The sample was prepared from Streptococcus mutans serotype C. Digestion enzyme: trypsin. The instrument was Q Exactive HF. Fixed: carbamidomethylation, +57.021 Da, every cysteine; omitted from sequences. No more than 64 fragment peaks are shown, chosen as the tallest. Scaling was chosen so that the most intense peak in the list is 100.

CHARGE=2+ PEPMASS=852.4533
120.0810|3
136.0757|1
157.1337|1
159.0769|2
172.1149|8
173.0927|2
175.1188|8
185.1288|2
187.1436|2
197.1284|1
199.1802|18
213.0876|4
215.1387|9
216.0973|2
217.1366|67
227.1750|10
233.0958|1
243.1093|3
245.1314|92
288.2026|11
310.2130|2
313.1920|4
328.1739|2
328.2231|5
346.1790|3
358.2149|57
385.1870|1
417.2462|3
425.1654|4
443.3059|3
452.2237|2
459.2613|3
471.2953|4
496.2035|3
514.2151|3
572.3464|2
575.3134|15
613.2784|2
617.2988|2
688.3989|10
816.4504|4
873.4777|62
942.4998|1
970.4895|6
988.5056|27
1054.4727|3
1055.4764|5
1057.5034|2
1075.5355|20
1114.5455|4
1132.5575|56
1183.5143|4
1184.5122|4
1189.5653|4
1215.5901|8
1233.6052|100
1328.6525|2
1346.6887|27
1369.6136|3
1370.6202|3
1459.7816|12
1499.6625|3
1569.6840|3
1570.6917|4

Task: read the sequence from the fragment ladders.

Given a precursor m/z of 852.4533 and a charge of 2+, the neutral mass equals 1702.892 Da.

y series, reading in from the C-terminus, initial value water plus a proton (19.018):
y1 175.1188: +156.1010 = R
y2 288.2026: +113.0838 = L/I
y3 417.2462: +129.0436 = E
y5 575.3134: +158.0672 = possibly A + S, or G + T
y6 688.3989: +113.0855 = L/I
y7 816.4504: +128.0515 = Q
y8 873.4777: +57.0273 = G
y9 988.5056: +115.0279 = a mass that would fit D
y10 1075.5355: +87.0299 = S
y11 1132.5575: +57.0220 = G
y12 1233.6052: +101.0477 = T
y13 1346.6887: +113.0835 = L/I
y14 1459.7816: +113.0929 = L/I
The gap from the last y ion to the whole peptide (MH+) is 244.12, which corresponds to possibly F + P, or L/I + M

Reading from the N-terminal end, the b series starts at a proton (1.007):
b2 245.1314: +244.1241 = possibly F + P, or L/I + M
b3 358.2149: +113.0835 = L/I
b4 471.2953: +113.0804 = L/I
b5 572.3464: +101.0511 = T

These singly charged ions give only part of the sequence: [gap 244.1241]LLTGS[gap 115.0279]GQL[gap 158.0672]ELR. Leu and Ile weigh the same, so both are written L.

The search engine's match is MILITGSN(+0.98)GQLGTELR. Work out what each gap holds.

244.1241 = MI (calculated 244.125)
115.0279 = N(+0.98) (calculated 115.027)
158.0672 = GT (calculated 158.069)
Its calculated mass is 1702.892 Da, and the precursor gives 1702.892.

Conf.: secure
Peak assignments:
175.12  y1 +R
288.20  y2 +L
417.25  y3 +E
575.31  y5 +GT
688.40  y6 +L
816.45  y7 +Q
873.48  y8 +G
988.51  y9 +N(+0.98)
1075.54  y10 +S
1132.56  y11 +G
1233.61  y12 +T
1346.69  y13 +I
1459.78  y14 +L
245.13  b2 +MI
358.21  b3 +L
471.30  b4 +I
572.35  b5 +T
970.49  y9-H2O
1114.55  y11-H2O
1215.59  y12-H2O
217.14  a2
443.31  a4
159.08  internal-TG
187.14  internal-IT-CO
197.13  internal-IT-H2O
199.18  internal-IL-CO
215.14  internal-IT
227.18  internal-IL
310.21  internal-LIT-H2O
328.22  internal-LIT